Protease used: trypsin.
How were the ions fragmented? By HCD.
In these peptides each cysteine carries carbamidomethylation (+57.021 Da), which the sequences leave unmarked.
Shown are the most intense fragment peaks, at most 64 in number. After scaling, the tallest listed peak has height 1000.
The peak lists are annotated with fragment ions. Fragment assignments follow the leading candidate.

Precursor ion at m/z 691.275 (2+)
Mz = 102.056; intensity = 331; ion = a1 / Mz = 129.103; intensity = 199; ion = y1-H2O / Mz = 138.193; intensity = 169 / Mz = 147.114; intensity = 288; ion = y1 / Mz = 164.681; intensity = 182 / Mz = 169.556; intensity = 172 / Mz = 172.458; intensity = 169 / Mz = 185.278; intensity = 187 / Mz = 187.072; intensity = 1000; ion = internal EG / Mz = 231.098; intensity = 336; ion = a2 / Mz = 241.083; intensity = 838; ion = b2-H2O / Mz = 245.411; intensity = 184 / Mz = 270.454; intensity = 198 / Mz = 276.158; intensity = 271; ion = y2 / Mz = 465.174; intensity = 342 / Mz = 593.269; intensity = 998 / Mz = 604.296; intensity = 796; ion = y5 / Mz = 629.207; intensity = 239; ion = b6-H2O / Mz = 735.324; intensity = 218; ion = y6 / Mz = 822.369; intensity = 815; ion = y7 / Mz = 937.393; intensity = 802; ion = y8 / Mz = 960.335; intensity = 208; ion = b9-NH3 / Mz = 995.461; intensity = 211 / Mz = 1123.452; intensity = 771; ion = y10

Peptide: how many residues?
12 residues.

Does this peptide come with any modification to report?
None to report.

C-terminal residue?
The residue is lysine (K).

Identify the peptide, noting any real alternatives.
EEGEDSMAQEEK - almost certain

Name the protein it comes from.
WD repeat-containing protein 55 (WDR55, Q9H6Y2), residues 364 to 375.